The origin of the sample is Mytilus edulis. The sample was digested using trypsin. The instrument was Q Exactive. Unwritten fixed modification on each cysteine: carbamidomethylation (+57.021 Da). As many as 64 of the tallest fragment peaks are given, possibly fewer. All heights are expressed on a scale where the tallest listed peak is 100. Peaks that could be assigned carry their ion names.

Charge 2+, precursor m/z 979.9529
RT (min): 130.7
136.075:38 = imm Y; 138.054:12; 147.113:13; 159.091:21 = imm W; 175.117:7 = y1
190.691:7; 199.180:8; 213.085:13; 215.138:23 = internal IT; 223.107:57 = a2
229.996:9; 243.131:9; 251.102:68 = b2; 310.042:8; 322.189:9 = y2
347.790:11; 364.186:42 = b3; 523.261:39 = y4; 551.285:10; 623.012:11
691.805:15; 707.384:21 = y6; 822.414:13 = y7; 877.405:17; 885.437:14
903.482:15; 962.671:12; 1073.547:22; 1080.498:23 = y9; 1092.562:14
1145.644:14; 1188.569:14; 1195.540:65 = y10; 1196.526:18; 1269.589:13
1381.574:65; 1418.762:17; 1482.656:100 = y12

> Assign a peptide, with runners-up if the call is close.
SYLITWDEEDAISNFR
ID confidence: good

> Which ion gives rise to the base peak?
The ion at m/z 1482.656 is y12, corresponding to the last 12 residues (TWDEEDAISNFR), charge 1+.

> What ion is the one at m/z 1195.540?
The peak at m/z 1195.540 is the ion y10, which here means the last 10 residues (DEEDAISNFR), charge 1+.